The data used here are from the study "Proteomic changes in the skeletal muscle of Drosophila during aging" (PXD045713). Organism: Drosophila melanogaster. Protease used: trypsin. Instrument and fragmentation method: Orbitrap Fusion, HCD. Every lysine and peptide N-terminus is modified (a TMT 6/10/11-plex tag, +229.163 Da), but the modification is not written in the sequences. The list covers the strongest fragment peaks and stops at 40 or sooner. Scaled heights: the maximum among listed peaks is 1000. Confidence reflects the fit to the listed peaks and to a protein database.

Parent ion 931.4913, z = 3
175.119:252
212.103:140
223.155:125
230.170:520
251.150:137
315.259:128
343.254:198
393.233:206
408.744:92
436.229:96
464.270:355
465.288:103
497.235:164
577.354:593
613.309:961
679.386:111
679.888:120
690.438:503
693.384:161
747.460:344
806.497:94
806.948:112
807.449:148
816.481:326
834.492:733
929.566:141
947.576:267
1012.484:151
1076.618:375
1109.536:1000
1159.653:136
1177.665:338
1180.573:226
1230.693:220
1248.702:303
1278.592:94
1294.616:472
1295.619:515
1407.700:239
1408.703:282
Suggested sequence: YALLGSLETAHLNAPGGVADYFQR (confidence 99%)
Elemental formula: C124[13C]4H195N32[15N]O37 | Calculated mass: 2791.4496 Da | Precursor error: +0.9 ppm | Cleavages seen: 17 of 23 | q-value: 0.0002 | Protein match: Beta hydroxy acid dehydrogenase 2 (Had2, Q5U1B0) | Species: Drosophila melanogaster | Observed mass: 2791.452 Da | Order not shown by the fragments: G16-D20, Y21-Q23
Ion assignments:
1109.536,y(10)
613.309,y(4)
834.492,b(6)
577.354,b(3)
230.170,intact tag
1295.619,y(12) 13C
690.438,b(4)
1294.616,y(12)
1076.618,b(8)
464.270,b(2)
747.460,b(5)
1177.665,b(9)
816.481,b(6)-H2O
1248.702,b(10)
1408.703,y(13) 13C
947.576,b(7)
175.119,y(1)
1407.700,y(13)
1180.573,y(11)
1230.693,b(10)-H2O
393.233,b(1)
497.235,internal PGGVAD
693.384,b(11)++
1012.484,y(9)
807.449,b(13)++ 13C
929.566,b(7)-H2O
212.103,internal PGG
251.150,internal HL
1159.653,b(9)-H2O
223.155,internal HL-CO
806.948,b(13)++
436.229,internal AHLN
806.497,a(6)